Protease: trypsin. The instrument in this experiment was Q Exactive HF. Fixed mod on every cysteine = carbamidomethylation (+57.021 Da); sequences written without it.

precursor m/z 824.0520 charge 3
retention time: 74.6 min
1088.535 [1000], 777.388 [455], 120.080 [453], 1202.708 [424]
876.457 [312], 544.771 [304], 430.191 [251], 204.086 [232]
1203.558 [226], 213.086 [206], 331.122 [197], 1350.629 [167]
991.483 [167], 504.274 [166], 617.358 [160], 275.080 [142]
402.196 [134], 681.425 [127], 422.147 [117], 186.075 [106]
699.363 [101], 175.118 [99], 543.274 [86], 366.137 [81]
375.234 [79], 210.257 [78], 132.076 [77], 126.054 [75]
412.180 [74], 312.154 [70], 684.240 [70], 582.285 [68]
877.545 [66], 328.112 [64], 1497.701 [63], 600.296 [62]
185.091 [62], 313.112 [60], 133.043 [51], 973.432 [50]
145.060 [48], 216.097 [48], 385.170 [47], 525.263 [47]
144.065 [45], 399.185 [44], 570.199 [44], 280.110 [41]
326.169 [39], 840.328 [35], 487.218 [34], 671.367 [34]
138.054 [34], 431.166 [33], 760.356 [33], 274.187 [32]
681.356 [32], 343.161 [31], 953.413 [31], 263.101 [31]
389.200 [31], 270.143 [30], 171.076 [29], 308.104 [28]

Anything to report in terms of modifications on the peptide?
No modification to report.

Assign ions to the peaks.
y1 175.118 | y2 274.187 | y3 375.234 | y4 504.274 | y5 617.358 | y6 777.388 | y6++ 389.200 | y7 876.457 | y8 991.483 | y9 1088.535 | y9++ 544.771 | y10 1203.558 | y11 1350.629 | y12 1497.701 | b2 145.060 | b3 216.097 | b4 331.122 | b5 430.191 | b6 543.274 | b7 600.296 | b8 699.363 | b10 973.432 | y6-NH3 760.356 | b4-H2O 313.112 | b5-H2O 412.180 | b6-H2O 525.263 | b7-H2O 582.285 | b8-H2O 681.356 | a5 402.196 | a8 671.367 | int(DP-CO) 185.091 | int(DP) 213.086 | int(FD) 263.101 | int(NC) 275.080 | int(CF-CO) 280.110 | int(CF) 308.104 | int(PDV) 312.154 | int(DPD) 328.112 | int(GADV) 343.161 | int(NCF) 422.147 | int(GVNC) 431.166 | int(CFFD) 570.199 | imm. F 120.080 | imm. C(cam) 133.043

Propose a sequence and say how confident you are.
SGADVIGVNCFFDPDVCIETVR (very high)

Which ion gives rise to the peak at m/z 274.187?
m/z 274.187 represents y2, namely the last 2 residues (VR), charge 1+.

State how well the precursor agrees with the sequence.
Calculated m/z 824.0508 implies an error of +1.5 ppm.